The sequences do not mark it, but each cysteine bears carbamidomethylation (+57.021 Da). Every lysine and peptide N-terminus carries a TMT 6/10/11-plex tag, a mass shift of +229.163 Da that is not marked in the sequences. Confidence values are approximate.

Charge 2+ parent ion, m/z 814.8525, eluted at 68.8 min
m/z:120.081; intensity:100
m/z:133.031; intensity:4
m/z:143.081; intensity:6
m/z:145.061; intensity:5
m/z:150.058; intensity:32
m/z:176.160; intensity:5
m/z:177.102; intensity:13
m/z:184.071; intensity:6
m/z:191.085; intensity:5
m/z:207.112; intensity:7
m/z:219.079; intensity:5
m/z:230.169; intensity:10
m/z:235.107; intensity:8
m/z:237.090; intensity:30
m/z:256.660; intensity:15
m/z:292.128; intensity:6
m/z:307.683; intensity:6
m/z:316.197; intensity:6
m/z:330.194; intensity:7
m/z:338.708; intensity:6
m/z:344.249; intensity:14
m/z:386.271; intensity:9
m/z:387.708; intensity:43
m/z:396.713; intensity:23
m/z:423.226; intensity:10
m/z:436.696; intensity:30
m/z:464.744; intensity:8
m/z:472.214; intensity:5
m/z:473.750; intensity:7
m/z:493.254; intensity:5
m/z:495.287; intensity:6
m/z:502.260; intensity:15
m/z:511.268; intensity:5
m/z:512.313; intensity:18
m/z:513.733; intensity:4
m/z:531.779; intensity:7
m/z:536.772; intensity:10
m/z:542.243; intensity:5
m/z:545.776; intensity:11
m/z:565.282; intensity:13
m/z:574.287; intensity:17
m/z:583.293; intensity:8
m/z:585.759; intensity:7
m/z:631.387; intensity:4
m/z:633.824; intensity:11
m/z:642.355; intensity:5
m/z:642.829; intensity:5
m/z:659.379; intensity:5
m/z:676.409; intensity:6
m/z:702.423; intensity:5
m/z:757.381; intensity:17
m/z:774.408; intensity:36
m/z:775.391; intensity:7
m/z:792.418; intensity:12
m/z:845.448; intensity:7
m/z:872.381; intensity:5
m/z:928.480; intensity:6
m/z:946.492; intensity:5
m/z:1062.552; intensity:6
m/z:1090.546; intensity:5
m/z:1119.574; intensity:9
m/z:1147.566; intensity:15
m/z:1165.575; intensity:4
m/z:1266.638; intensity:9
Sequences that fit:
1. RGS[+79.9663]FDATGSGFSM - secure
Modifications: phosphorylation on S3
Formula: C63[13C]4H103N17[15N]O25PS
Precursor mass error: -0.0 ppm
Matched intensity: 52%
Bond coverage: 5 of 12
Species: Homo sapiens
Observed mass: 1627.690 Da
Stretches of unproven order: G2-D5, T7-F11
Peak identities:
y1 +M 150.058
y2 +S 237.090
b1 +R 386.271
b5 872.381
b6²⁺ +A 472.214
y2-H2O 219.079
b3-H3PO4 512.313
b4-H3PO4 659.379
b5-H3PO4 774.408
b6-H3PO4 845.448
b6-H3PO4²⁺ 423.226
b7-H3PO4 946.492
b7-H3PO4²⁺ 473.750
b7-H2O²⁺ 513.733
b8-H3PO4²⁺ 502.260
b8-H2O²⁺ 542.243
b9-H3PO4 1090.546
b9-H3PO4²⁺ 545.776
b9-H2O²⁺ 585.759
b10-H3PO4 1147.566
b10-H3PO4²⁺ 574.287
int. GS 145.061
int. FS-CO 207.112
int. FS 235.107
int. SGF 292.128
imm F 120.081
tag ion 230.169

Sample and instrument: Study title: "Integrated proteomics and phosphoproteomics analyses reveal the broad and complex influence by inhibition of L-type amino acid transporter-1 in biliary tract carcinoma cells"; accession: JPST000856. The specimen is from Homo sapiens. The sample was digested using trypsin. The mass spectrometer was Q Exactive.